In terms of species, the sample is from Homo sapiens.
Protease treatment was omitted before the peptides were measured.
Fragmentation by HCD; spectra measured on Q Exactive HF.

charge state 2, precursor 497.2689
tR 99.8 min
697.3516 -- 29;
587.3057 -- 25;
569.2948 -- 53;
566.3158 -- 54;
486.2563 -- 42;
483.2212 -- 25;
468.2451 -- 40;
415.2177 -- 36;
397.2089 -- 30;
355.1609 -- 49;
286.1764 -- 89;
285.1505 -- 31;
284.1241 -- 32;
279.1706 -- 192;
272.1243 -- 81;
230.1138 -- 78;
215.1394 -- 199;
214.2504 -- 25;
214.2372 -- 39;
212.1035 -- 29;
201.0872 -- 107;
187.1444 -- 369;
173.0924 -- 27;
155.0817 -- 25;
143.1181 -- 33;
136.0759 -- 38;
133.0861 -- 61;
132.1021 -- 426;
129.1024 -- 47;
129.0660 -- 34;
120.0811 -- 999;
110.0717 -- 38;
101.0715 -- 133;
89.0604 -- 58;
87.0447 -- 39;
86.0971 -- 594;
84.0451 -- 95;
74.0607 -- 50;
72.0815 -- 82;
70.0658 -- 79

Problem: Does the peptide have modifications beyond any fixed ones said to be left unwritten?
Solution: No, none.

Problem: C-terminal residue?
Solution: Leucine or isoleucine, L/I.

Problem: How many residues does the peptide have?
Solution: Number of residues: 9.

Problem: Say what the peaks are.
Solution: 132.1021 = y1 | 279.1706 = y2 | 215.1394 = b2 | 286.1764 = b3 | 415.2177 = b4 | 486.2563 = b5 | 587.3057 = b6 | 397.2089 = b4-H2O | 468.2451 = b5-H2O | 569.2948 = b6-H2O | 697.3516 = b7-H2O | 74.0607 = a1 | 187.1444 = a2 | 155.0817 = int AT-H2O | 173.0924 = int AT | 201.0872 = int AE | 212.1035 = int TQ-H2O | 230.1138 = int TQ | 272.1243 = int AEA | 84.0451 = immonium E-H2O | 86.0971 = immonium L/I | 101.0715 = immonium Q | 120.0811 = immonium F

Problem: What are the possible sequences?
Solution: TLAEATQFL
Posterior probability: 99%